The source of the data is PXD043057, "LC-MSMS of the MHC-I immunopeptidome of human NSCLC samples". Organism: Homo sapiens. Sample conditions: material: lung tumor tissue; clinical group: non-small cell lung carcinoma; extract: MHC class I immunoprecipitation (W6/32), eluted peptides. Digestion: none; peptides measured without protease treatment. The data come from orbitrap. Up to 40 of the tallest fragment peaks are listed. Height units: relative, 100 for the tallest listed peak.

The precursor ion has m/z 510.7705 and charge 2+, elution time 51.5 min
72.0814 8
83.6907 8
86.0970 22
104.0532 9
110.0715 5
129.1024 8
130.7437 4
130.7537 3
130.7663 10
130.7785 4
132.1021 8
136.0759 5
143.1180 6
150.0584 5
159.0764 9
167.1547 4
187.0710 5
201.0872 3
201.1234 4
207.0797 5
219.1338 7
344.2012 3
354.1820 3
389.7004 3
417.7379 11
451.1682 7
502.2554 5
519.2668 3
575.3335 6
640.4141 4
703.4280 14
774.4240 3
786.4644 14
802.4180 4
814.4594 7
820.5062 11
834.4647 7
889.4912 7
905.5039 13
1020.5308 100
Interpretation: DAMKRIVGM - 0.99
Calculated mass: 1019.5256 Da; Error: +0.8 ppm; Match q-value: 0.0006; Protein match: AP-3 complex subunit beta-1 (AP3B1, O00203); Protein positions: 61-69; Order not fixed by the main ion series: R5-V7
Annotation: [(72.0814, "Imm-V"), (86.0970, "Imm-L/I"), (104.0532, "Imm-M"), (150.0584, "y1+"), (159.0764, "a2+"), (187.0710, "b2+"), (207.0797, "y2+"), (417.7379, "y7++"), (502.2554, "precursor-NH3++"), (575.3335, "y5+"), (703.4280, "y6+"), (786.4644, "a7+"), (814.4594, "b7+"), (834.4647, "y7+"), (905.5039, "y8+"), (1020.5308, "precursor+")]